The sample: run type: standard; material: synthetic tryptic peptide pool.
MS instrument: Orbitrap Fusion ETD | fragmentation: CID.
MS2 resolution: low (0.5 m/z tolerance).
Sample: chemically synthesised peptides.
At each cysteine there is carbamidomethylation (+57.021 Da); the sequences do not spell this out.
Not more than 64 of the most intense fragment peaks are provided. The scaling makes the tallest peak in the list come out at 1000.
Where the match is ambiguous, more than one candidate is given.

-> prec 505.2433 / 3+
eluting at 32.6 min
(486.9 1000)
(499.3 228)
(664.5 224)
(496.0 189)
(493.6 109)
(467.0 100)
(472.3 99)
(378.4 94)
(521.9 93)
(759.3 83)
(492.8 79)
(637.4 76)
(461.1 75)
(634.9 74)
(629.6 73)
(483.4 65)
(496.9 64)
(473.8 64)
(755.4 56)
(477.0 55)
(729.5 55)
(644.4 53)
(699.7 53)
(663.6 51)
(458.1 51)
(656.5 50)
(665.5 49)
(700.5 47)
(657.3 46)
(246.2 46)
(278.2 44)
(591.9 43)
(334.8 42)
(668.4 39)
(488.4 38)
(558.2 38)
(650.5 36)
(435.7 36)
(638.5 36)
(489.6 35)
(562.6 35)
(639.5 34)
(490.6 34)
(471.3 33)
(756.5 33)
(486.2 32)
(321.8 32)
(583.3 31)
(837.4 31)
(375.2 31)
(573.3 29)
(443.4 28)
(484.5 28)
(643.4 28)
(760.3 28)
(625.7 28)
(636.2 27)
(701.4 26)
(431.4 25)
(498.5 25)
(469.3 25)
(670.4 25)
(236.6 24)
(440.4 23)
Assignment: DRGEWDSLT[Dehydrated]PEAR (low, 45%) / DRGEWDS[Dehydrated]LTPEAR (low, 40%)
Same sequence; the site is what is uncertain.
Observed mass: 1512.708 Da
Annotated peaks for the leading candidate: y2 (246.2), y3 (375.2), y4 (472.3), y6 (668.4), y7 (755.4), y7(2+) (378.4), y8(2+) (435.7), y12(3+) (467.0), b4 (458.1), b5 (644.4), b6 (759.3), b9(2+) (521.9), parent-H2O(3+) (499.3), y7 M+1 (756.5), b6 M+1 (760.3)